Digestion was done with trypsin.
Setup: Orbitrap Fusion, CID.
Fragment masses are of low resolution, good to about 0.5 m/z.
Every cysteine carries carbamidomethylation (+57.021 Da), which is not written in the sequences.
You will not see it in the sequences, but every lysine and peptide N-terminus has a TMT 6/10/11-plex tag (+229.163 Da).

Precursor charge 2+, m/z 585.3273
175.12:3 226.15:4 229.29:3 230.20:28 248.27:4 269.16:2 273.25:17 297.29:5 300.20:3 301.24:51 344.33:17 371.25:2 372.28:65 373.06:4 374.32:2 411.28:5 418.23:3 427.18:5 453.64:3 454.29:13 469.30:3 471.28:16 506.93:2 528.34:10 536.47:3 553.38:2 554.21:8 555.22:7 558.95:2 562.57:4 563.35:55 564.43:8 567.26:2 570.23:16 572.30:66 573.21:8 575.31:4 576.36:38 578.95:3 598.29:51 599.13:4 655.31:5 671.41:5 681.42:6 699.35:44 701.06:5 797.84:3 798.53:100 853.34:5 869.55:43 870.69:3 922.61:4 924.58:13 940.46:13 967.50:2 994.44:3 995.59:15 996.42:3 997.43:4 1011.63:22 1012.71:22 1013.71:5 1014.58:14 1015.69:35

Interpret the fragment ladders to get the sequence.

At charge 2+, a precursor m/z of 585.3273 gives a neutral mass of 1168.640 Da.

From the C-terminus, the y series, with water plus one proton (19.018) as its origin:
y1 175.12: +156.10 = R
y? 374.32: +199.20 = perhaps A + Q (order unknown)
y? 471.28: +96.96 = P
y? 572.30: +101.02 = T
y? 798.53: +226.23 = perhaps E + P, or L/I + L/I (order unknown)
y? 869.55: +71.02 = A
The last y ion falls 300.10 short of MH+, which corresponds to A with the terminal +229.16

In the b series, reading runs from the N-terminus and begins at a proton (1.007):
b1 301.24: +300.23 = A with the terminal +229.16
b2 372.28: +71.04 = A
b3 469.30: +97.02 = P
b4 598.29: +128.99 = E
b5 699.35: +101.06 = T
b7 853.34: +153.99 = perhaps G + P (order unknown)
b8 924.58: +71.24 = A
b9 995.59: +71.01 = A
Mass difference, last b ion to MH+ minus H2O: 156.05 = R

b 853.34 plus y 374.32 differs from the neutral mass plus two protons by 57.01 = G

With a calculated mass of 1168.640 Da, AAPETPGAAR is the matched peptide.

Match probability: 99%
Assigned peaks: 175.12 is y1+ | 273.25 is a1+ | 300.20 is y3-NH3+ | 301.24 is b1+ | 344.33 is a2+ | 372.28 is b2+ | 374.32 is y4+ | 454.29 is y5-NH3+ | 469.30 is b3+ | 471.28 is y5+ | 570.23 is a4+ | 572.30 is y6+ | 573.21 is y6+ M+1 | 576.36 is precursor-H2O++ | 598.29 is b4+ | 599.13 is b4+ M+1 | 671.41 is a5+ | 681.42 is b5-H2O+ | 699.35 is b5+ | 798.53 is y8+ | 853.34 is b7+ | 869.55 is y9+ | 870.69 is y9+ M+1 | 924.58 is b8+ | 995.59 is b9+ | 996.42 is b9+ M+1